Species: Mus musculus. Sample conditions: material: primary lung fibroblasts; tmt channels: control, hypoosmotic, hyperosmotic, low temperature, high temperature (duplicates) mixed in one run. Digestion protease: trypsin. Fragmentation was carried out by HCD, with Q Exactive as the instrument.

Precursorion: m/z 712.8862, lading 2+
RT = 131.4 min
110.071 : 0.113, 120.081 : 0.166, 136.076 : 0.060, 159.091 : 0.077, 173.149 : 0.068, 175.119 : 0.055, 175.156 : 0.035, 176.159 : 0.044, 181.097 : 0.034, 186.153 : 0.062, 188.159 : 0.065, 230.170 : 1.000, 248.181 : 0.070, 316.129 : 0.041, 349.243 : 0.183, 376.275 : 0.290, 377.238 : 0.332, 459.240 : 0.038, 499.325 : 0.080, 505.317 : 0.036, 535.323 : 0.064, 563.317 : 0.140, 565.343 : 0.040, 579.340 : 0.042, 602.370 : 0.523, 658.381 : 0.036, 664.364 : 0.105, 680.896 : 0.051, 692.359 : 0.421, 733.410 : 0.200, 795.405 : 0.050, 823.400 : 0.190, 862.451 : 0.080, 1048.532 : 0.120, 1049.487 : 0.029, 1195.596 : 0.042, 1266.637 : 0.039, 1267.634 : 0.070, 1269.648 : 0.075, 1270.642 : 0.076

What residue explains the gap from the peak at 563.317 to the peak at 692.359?
That is a gap of 129.042, so it matches glutamate (E) (residue mass 129.043).

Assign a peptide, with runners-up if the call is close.
(tmt)-FWEMPEK(tmt) 0.99

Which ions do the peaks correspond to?
m/z 120.081: imm F
m/z 159.091: imm W
m/z 230.170: whole tag
m/z 316.129: WE internal
m/z 349.243: a1
m/z 376.275: y1
m/z 377.238: b1
m/z 505.317: y2
m/z 535.323: a2
m/z 563.317: b2
m/z 602.370: y3
m/z 664.364: a3
m/z 692.359: b3
m/z 733.410: y4
m/z 795.405: a4
m/z 823.400: b4
m/z 862.451: y5
m/z 1048.532: y6
m/z 1049.487: b6

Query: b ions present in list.
b1, b2, b3, b4 and b6.

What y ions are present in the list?
y1, y2, y3, y4, y5 and y6.

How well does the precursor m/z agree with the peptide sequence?
The m/z should be 712.8861 in theory, so the error is +0.2 ppm.

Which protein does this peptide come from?
ESF1 homolog (Esf1, Q3V1V3), residues 22 to 28.